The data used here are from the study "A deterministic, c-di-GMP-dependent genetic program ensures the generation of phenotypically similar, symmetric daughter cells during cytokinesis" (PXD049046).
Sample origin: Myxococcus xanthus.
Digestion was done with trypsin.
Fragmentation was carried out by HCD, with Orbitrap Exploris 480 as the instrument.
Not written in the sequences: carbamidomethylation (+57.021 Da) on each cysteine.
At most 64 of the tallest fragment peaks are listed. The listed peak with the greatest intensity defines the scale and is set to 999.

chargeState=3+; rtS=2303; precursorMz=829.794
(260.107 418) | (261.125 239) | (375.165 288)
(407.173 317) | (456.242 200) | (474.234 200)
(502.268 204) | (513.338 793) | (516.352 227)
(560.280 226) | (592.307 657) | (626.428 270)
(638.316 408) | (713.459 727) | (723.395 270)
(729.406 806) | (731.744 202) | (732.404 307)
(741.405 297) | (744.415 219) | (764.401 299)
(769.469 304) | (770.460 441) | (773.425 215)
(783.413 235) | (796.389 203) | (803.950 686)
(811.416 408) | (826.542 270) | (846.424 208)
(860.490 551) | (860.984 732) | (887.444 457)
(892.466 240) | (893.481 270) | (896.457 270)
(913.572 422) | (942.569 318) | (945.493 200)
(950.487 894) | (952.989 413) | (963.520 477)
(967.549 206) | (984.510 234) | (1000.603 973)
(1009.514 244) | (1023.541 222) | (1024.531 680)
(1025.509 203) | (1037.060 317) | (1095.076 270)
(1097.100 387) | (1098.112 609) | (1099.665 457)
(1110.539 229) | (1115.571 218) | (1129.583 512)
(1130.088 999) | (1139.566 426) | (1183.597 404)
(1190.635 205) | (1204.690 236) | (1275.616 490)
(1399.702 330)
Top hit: VTLSDGSVQPYAGLVSSISLPGLVK (prob. 0.90)
Mods: none
Formula: C112H187N27O36
Theoretical neutral mass: 2486.3632 Da
Cleavages seen: 10 of 24
Residues the ladder does not order: V1-Q9, Y11-G13, P21-K25
Marked peaks:
502.268	int PYAGL
513.338	y5
626.428	y6
713.459	y7
826.542	y8
887.444	b9
913.572	y9
984.510	b10
1000.603	y10
1099.665	y11
1275.616	b13